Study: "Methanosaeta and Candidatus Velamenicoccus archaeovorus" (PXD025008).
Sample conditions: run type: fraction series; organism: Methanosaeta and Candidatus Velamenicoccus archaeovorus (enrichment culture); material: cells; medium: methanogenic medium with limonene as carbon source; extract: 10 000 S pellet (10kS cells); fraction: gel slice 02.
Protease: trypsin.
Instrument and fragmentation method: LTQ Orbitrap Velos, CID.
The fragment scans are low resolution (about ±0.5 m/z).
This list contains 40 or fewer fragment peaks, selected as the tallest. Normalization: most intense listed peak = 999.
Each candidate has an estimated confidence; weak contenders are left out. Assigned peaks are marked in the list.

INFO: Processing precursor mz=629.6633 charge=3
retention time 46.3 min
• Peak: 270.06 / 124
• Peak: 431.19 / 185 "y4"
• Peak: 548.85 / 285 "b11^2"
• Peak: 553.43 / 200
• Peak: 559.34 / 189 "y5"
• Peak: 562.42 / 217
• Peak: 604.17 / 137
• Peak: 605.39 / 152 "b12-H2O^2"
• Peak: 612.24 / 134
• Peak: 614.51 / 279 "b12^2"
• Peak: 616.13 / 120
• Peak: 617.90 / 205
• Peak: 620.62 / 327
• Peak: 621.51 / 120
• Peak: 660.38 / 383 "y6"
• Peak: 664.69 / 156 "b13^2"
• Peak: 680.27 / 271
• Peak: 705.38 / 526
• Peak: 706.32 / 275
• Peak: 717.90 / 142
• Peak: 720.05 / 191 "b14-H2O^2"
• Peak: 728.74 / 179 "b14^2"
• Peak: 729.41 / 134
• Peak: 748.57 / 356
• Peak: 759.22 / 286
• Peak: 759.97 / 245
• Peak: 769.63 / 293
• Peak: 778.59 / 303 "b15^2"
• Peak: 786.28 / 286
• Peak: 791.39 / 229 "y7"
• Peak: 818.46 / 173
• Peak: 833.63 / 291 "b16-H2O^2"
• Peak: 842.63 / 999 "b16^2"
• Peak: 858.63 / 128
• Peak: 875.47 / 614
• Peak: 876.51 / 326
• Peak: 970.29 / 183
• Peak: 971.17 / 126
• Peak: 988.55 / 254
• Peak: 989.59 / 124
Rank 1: IAHATVLGFGEMTQVQGK
Match confidence: fairly confident
Monoisotopic mass: 1885.9720 Da
Bond coverage: 6 of 17
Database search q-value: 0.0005
Measured neutral mass: 1885.968 Da